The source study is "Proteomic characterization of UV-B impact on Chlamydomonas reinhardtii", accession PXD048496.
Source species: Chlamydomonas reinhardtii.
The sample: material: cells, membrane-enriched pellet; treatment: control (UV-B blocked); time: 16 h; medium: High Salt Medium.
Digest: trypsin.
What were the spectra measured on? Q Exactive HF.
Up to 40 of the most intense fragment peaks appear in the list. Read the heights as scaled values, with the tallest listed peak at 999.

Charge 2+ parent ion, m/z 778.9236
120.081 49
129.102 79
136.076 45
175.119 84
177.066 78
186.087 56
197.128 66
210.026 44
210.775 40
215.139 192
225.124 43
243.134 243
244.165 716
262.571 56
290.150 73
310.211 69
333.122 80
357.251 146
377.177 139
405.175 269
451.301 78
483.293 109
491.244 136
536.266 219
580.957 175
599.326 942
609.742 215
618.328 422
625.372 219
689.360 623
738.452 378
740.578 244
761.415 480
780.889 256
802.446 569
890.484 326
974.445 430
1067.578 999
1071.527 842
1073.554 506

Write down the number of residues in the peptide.
15 residues.

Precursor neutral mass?
By the relation M = (m/z − 1.00728) × 2, M is 1555.833 Da.

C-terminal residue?
Lysine, written K.

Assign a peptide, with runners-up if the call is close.
ELIQDGVIAGGM[Oxidation]IPK [99%]

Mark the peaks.
- 244.165: y2 +PK
- 357.251: y3 +I
- 618.328: y6 +GGM[Oxidation]
- 689.360: y7 +A
- 802.446: y8 +I
- 1073.554: y11 +DGV
- 243.134: b2 +EL
- 129.102: y1-H2O
- 738.452: y8-CH4SO
- 225.124: b2-H2O
- 215.139: a2
- 186.087: int AGG
- 333.122: int AGGM[Oxidation]